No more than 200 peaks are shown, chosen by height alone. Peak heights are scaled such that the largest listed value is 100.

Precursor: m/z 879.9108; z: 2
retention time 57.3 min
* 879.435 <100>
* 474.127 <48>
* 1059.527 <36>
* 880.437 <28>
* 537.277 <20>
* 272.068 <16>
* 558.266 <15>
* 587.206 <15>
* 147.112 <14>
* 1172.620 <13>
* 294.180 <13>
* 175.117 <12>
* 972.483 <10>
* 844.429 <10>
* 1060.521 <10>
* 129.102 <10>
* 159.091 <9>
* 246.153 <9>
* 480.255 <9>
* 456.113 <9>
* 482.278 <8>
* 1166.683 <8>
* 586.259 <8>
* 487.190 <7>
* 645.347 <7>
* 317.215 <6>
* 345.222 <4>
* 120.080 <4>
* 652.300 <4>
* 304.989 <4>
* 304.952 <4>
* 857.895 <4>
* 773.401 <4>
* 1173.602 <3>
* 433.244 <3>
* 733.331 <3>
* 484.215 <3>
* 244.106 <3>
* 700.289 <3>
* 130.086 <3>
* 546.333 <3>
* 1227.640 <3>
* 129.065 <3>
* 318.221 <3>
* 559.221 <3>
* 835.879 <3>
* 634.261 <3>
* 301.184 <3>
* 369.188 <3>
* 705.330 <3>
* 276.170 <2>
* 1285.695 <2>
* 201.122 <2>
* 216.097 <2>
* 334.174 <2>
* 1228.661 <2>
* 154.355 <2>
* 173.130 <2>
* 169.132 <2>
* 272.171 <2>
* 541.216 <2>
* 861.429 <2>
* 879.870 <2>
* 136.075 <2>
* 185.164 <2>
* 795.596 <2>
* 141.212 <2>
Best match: [Gln->pyro-Glu]-QC[Carbamidomethyl]SDLLSQAQYHVAR
Confidence: very strong
Modified residues: cyclisation to pyroglutamate on the N-terminus and carbamidomethylation on C2
Elemental formula: C74H115N23O25S
Calculated monoisotopic mass: 1757.8155 Da
Mass error: -4.8 ppm
Cleavages seen: 12 of 14
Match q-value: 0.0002
Precursor neutral mass: 1757.807 Da
Assignments:
136.075 immonium Y
175.117 y1
201.122 int. LS
216.097 int. SQ
246.153 y2
272.068 b2
345.222 y3
456.113 b4-18
474.127 b4
482.278 y4
587.206 b5
645.347 y5
700.289 b6
773.401 y6
844.429 y7
972.483 y8
1059.527 y9
1060.521 y9 13C
1172.620 y10
1285.695 y11

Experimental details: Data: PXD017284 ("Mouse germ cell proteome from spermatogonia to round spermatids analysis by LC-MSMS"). The sample derives from Mus musculus. The sample: material: male germ cells; fraction: fraction 3. The digesting enzyme was trypsin. Instrument: Q Exactive HF; fragmentation: HCD.